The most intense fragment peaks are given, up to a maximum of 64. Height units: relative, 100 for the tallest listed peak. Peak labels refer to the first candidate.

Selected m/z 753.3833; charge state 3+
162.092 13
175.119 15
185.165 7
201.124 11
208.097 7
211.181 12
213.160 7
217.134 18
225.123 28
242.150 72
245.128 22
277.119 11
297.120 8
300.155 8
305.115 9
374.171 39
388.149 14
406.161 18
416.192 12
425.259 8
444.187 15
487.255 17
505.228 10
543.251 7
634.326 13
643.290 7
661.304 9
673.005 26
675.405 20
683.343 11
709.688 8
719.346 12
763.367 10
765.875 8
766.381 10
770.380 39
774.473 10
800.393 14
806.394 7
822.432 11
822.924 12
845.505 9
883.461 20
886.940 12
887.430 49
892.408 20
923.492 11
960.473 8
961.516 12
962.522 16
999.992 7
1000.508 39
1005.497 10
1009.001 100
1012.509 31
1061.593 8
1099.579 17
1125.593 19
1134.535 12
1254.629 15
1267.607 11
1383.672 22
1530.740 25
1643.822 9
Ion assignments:
- 175.12: y1
- 201.12: internal LS
- 217.13: internal PF-CO
- 225.12: b2-NH3
- 242.15: b2
- 245.13: internal PF
- 277.12: internal FE
- 374.17: internal PFE
- 388.15: internal FEE-H2O
- 406.16: internal FEE
- 425.26: y3
- 487.26: internal PFEL
- 634.33: internal PFELF
- 673.01: y16+++
- 683.34: y5
- 763.37: internal PFELFE
- 765.88: y12++
- 766.38: y12++ iso1
- 770.38: y6
- 883.46: y7
- 886.94: y14++
- 960.47: y15++
- 999.99: y16-H2O++
- 1009.00: y16++
- 1012.51: y8
- 1125.59: y9
- 1254.63: y10
- 1383.67: y11
- 1530.74: y12
- 1643.82: y13
Proposed peptides:
  IQPFELFEEIELSEEHLR: 0.99
Monoisotopic mass: 2257.1267 Da
Share of listed intensity explained: 60%
Source protein: Vitellogenin domain-containing protein (WBGene00100067, A0A2A6B338)
Protein positions: 104-121
Species: Pristionchus pacificus
Observed mass: 2257.128 Da

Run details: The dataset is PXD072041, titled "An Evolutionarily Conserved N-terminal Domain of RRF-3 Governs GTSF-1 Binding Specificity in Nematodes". Species listed for the study: Caenorhabditis briggsae and Pristionchus pacificus. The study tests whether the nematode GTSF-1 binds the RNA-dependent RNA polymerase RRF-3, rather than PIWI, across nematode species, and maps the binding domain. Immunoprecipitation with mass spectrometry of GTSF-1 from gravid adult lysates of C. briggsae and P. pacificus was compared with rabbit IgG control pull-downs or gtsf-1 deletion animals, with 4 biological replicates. The protease here was trypsin. Peptides were fragmented with HCD and the spectra were recorded on Q Exactive Plus.